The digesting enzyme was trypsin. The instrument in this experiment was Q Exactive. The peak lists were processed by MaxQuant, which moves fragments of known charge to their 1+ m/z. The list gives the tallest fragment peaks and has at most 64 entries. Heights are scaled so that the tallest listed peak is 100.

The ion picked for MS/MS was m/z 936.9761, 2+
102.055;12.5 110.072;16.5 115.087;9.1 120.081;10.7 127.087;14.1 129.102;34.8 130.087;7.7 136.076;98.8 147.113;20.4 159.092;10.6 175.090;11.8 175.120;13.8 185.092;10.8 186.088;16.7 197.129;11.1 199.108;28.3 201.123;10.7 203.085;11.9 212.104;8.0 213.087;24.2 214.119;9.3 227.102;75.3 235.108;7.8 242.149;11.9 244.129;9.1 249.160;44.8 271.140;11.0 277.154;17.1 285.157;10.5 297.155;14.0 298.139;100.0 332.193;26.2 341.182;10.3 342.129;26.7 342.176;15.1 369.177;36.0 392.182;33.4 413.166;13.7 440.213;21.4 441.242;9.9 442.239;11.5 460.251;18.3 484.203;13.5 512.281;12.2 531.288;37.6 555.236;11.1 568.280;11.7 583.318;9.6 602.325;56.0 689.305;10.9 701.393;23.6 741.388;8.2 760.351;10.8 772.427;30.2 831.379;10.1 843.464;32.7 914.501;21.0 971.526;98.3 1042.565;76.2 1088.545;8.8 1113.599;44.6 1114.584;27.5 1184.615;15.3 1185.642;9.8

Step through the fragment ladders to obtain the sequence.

With a charge of 2+, the precursor at m/z 936.9761 amounts to 1871.938 Da as a neutral molecule.

y ions in order from the C-terminus, measured from water plus a proton (19.018):
y1 147.113: +128.095 = K
y3 332.193: +185.080 = possibly A + N, or G + Q
y4 460.251: +128.058 = Q
y5 531.288: +71.037 = A
y6 602.325: +71.037 = A
y7 701.393: +99.068 = V
y8 772.427: +71.034 = A
y9 843.464: +71.037 = A
y10 914.501: +71.037 = A
y11 971.526: +57.025 = G
y12 1042.565: +71.039 = A
y13 1113.599: +71.034 = A
Step from the final y ion to the whole peptide (MH+): 759.35 = a stretch that the mass alone does not identify

b ladder, starting at 1.007 for a proton, read from the N-terminus:
b2 277.154: +276.147 = possibly L/I + Y
b3 392.182: +115.028 = D
b 689.305: +297.123 = a stretch that the mass alone does not identify
b 760.351: +71.046 = A
b 831.379: +71.028 = A

The steps fix <276.147>D<297.123>AAAGAAAVAAQ<185.080>K, where a mass stands for residues that they leave open.

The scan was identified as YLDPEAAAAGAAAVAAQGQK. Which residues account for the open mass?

The gap of 276.147 is YL, calculated 276.147.
The gap of 297.123 is PEA, calculated 297.132.
The gap of 185.080 is GQ, calculated 185.080.
Whole peptide: calculated 1871.938 Da, measured 1871.938.

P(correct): 0.99
Peak assignments: 102.06 Imm-E, 129.10 y1-H2O, 130.09 y1-NH3, 136.08 Imm-Y, 147.11 y1, 185.09 int. DP-CO, 186.09 int. QG, 199.11 int. PE-CO, 213.09 int. DP, 214.12 int. AAA, 227.10 int. PE, 242.15 int. AAV, 249.16 a2, 271.14 int. AAQ, 277.15 b2, 285.16 int. AAAA, 298.14 int. PEA, 332.19 y3, 342.13 int. DPE, 369.18 int. PEAA, 392.18 b3, 413.17 int. DPEA, 440.21 int. PEAAA, 442.24 y4-H2O, 460.25 y4, 531.29 y5, 602.33 y6, 689.31 b6, 701.39 y7, 741.39 y17²⁺, 760.35 b7, 772.43 y8, 831.38 b8, 843.46 y9, 914.50 y10, 971.53 y11, 1042.57 y12, 1113.60 y13